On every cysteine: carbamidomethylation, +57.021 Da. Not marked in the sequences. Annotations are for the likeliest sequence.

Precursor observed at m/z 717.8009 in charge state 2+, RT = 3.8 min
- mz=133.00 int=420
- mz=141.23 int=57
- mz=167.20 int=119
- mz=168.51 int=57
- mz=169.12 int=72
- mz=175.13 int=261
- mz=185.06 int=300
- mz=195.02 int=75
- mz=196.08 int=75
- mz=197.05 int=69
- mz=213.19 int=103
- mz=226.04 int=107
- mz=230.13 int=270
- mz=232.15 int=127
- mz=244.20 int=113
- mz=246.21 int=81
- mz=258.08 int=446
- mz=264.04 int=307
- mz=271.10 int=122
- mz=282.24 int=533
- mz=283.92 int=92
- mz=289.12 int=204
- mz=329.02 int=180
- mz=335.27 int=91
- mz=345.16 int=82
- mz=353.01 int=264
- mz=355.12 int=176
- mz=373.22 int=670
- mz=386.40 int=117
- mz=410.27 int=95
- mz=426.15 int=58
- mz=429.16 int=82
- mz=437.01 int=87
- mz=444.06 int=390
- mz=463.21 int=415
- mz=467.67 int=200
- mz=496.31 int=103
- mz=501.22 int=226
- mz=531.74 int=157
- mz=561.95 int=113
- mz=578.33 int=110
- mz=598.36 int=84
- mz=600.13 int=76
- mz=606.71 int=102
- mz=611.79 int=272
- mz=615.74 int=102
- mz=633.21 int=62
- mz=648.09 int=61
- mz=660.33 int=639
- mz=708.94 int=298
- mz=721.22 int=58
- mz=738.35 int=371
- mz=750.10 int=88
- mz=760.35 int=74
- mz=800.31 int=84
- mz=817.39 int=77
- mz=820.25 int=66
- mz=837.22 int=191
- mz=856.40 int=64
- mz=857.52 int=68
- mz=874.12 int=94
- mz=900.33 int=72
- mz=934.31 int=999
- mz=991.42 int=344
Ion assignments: y1+ 175.13, a2+ 185.06, b2-H2O+ 195.02, b2-NH3+ 196.08, b2+ 213.19, a3+ 345.16, b3-H2O+ 355.12, b3+ 373.22, b4-H2O+ 426.15, b4+ 444.06, y3+ 463.21, y7++ 467.67, y8++ 496.31, b5+ 501.22, y9++ 531.74, y4+ 578.33, b6+ 598.36, y10++ 611.79, y11++ 660.33, prec-H2O++ 708.94, y5-NH3+ 721.22, y5+ 738.35, y6-NH3+ 820.25, y6+ 837.22, b8+ 857.52, y7+ 934.31, y8+ 991.42
Proposed peptide: DPCAGPVCDCKR (0.99)
Modifications: only the fixed ones
Elemental formula: C55H91N19O20S3
Theoretical neutral mass: 1433.5850 Da
Cleavages seen: 10 of 11
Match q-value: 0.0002
Measured neutral mass: 1433.587 Da
Order not shown by the fragments: C10-K11

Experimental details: The enzyme used for digestion was trypsin. Data acquired on Orbitrap Fusion Lumos. Fragment tolerance: 0.5 m/z.